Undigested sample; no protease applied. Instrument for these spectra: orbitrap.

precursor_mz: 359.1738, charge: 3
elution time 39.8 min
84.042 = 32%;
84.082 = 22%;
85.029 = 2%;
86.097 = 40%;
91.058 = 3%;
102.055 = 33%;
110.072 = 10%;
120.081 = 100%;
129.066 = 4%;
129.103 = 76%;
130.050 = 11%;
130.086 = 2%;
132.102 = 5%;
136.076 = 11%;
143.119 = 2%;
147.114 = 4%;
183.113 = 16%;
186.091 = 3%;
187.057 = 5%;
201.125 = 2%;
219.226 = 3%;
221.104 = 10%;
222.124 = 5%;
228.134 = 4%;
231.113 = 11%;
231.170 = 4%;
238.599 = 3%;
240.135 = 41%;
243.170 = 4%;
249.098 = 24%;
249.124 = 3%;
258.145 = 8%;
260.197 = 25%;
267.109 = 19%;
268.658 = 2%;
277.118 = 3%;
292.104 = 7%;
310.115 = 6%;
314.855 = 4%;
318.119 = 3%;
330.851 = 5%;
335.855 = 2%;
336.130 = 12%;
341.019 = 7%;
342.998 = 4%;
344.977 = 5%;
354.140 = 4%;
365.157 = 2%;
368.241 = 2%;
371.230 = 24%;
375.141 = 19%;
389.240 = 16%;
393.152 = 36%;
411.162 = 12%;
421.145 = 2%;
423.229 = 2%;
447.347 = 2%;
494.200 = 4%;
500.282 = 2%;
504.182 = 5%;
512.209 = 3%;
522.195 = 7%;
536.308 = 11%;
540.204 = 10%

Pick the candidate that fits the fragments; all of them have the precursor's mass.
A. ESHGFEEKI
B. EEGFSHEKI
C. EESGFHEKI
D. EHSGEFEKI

D
Looking at matched b and y ions, we get 5 for A, 3 for B, 3 for C and 9 for D.

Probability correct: 0.99
Peak annotations: 84.082 [imm K-NH3] | 86.097 [imm L/I] | 102.055 [a1] | 110.072 [imm H] | 120.081 [imm F] | 132.102 [y1] | 240.135 [internal-EK-H2O] | 243.170 [y2-NH3] | 249.098 [b2-H2O] | 249.124 [internal-EF-CO] | 258.145 [internal-EK] | 260.197 [y2] | 267.109 [b2] | 268.658 [y4^2+] | 277.118 [internal-EF] | 336.130 [b3-H2O] | 354.140 [b3] | 371.230 [y3-H2O] | 389.240 [y3] | 393.152 [b4-H2O] | 411.162 [b4] | 512.209 [a5] | 522.195 [b5-H2O] | 536.308 [y4] | 540.204 [b5]